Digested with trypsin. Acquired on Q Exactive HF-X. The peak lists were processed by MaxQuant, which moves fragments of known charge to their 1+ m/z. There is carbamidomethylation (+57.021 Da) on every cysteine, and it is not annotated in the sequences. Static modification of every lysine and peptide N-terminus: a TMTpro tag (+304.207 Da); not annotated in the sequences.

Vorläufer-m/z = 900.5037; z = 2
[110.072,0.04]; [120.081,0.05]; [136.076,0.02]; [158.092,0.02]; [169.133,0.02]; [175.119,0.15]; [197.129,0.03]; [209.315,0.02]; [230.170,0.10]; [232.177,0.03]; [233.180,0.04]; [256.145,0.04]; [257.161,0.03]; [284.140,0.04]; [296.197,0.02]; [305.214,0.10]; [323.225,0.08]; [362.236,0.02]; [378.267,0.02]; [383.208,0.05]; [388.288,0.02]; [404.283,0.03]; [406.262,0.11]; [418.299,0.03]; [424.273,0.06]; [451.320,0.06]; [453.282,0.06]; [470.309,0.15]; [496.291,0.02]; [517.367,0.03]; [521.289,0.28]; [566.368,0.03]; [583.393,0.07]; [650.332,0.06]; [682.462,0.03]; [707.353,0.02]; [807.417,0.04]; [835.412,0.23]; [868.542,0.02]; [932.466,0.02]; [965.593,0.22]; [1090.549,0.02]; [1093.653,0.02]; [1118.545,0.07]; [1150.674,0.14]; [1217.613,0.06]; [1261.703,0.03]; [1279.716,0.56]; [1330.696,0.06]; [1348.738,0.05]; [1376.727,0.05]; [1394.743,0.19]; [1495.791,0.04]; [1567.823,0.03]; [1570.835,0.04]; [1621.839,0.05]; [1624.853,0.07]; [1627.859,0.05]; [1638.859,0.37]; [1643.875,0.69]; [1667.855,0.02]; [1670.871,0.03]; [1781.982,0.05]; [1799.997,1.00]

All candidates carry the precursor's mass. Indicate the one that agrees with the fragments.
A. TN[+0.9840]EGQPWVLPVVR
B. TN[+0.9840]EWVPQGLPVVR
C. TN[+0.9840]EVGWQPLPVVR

A
Matched b and y ions stand at 19 for A, 11 for B and 11 for C.

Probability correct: 0.99
Explained peaks: 175.119 y1+; 470.309 y4+; 583.393 y5+; 682.462 y6+; 868.542 y7+; 965.593 y8+; 1093.653 y9+; 1150.674 y10+; 1279.716 y11+; 1394.743 y12+; 406.262 b1+; 521.289 b2+; 650.332 b3+; 707.353 b4+; 835.412 b5+; 932.466 b6+; 1118.545 b7+; 1217.613 b8+; 1330.696 b9+; 158.092 y1-NH3+; 257.161 y2-NH3+; 453.282 y4-NH3+; 566.368 y5-NH3+; 1261.703 y11-H2O+; 1376.727 y12-H2O+; 378.267 a1+; 807.417 a5+; 1090.549 a7+; 1799.997 precursor+; 169.133 PV-CO internal; 197.129 PV internal; 256.145 PW-CO internal; 284.140 PW internal; 296.197 PVV internal; 383.208 PWV internal; 496.291 PWVL internal; 305.214 tag ion